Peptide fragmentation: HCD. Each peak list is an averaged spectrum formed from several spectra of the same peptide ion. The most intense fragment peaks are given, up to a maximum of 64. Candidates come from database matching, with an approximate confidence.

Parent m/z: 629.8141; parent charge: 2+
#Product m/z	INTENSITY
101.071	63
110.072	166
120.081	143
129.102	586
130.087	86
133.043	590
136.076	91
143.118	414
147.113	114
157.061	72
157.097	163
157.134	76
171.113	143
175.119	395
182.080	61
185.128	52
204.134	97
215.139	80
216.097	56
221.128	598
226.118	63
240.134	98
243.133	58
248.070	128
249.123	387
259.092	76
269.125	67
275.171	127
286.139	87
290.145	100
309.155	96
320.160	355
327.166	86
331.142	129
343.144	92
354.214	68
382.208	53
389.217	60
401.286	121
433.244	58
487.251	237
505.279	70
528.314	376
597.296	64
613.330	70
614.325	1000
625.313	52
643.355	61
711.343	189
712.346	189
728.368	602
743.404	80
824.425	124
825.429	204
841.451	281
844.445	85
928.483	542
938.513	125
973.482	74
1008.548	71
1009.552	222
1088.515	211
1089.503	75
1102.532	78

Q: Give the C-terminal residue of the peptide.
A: R, arginine.

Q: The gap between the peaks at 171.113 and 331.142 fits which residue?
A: That is a gap of 160.029, so it matches cysteine (C) with carbamidomethylation (residue mass 160.031).

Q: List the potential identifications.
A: GLC[Carbamidomethyl]SLNPQVDR
Match probability: 99%
Lower-ranked matches: none found

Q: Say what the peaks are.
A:
* 101.071 = Q immonium
* 133.043 = C(cam) immonium
* 143.118 = a(2)
* 171.113 = b(2)
* 175.119 = y(1)
* 290.145 = y(2)
* 331.142 = b(3)
* 389.217 = y(3)
* 597.296 = y(5)-NH3
* 614.325 = y(5)
* 711.343 = y(6)-NH3
* 728.368 = y(6)
* 824.425 = y(7)-NH3
* 841.451 = y(7)
* 928.483 = y(8)
* 1088.515 = y(9)
* 1089.503 = y(9) 13C

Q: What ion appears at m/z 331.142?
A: Ion b(3) is the peak at m/z 331.142: the first 3 residues (GLC), charge 1+.